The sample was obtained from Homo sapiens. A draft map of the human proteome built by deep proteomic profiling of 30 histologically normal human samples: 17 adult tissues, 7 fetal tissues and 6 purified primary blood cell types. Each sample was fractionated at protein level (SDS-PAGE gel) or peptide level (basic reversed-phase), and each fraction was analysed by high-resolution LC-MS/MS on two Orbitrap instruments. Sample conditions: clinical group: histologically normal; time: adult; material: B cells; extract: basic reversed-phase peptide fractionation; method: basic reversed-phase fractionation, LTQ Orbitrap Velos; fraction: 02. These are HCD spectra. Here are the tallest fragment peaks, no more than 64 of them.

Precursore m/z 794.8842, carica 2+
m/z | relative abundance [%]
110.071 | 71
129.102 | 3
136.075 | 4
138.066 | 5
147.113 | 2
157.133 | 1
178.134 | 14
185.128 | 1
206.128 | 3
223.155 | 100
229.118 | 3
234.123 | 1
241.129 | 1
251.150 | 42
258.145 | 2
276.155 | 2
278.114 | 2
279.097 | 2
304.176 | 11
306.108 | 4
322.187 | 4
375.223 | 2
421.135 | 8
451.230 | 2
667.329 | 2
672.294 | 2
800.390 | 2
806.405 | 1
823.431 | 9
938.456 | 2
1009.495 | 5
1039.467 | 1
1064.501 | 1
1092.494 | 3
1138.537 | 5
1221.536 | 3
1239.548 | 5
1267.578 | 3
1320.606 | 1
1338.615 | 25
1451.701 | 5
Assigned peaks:
| m/z | ion |
|---|---|
| 110.071 | Imm-H |
| 136.075 | Imm-Y |
| 157.133 | internal IA-28 |
| 185.128 | internal IA |
| 223.155 | a2 |
| 229.118 | y2-18 |
| 251.150 | b2 |
| 304.176 | b3-18 |
| 322.187 | b3 |
| 451.230 | b4 |
| 667.329 | y5 |
| 806.405 | y6-17 |
| 823.431 | y6 |
| 938.456 | y7 |
| 1009.495 | y8 |
| 1138.537 | y9 |
| 1267.578 | y10 |
| 1320.606 | y11-18 |
| 1338.615 | y11 |
| 1451.701 | y12 |
Assignment: HIAEEADRKYEEV - very strong
Molecular formula: C68H105N19O25 | Precursor mass error: +0.6 ppm | Share of listed intensity explained: 81% | Observed mass: 1587.754 Da